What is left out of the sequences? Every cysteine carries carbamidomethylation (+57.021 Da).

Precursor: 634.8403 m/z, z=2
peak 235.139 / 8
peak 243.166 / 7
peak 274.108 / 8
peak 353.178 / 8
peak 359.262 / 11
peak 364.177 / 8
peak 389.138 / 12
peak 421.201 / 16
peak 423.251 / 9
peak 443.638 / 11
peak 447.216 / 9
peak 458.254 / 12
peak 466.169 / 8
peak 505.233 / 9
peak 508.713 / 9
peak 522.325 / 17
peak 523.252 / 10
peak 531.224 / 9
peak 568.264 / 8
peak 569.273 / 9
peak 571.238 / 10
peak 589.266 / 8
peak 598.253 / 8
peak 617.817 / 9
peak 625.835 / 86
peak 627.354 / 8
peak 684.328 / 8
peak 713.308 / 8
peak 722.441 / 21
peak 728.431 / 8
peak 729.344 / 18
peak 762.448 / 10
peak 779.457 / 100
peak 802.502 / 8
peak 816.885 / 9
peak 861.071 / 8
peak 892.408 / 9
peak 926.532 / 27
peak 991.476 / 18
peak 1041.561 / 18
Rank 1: QVDFGSIYVLK (firm)
Precursor mass error: -12.0 ppm
Explained intensity: 57%
Backbone bonds with an ion: 6 of 10
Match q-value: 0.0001
Peptide ends: one end was not made by the enzyme
Order not shown by the fragments: Q1-V2, S6-I7, V9-K11
Assigned peaks:
243.166  y2-NH3
359.262  y3
522.325  y4
625.835  precursor-H2O++
722.441  y6
729.344  b7-H2O
762.448  y7-NH3
779.457  y7
892.408  b8-H2O
926.532  y8
991.476  b9-H2O
1041.561  y9

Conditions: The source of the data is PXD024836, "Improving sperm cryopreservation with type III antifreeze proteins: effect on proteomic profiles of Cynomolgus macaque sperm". The enzyme used for digestion was trypsin. Data acquired on timsTOF Pro.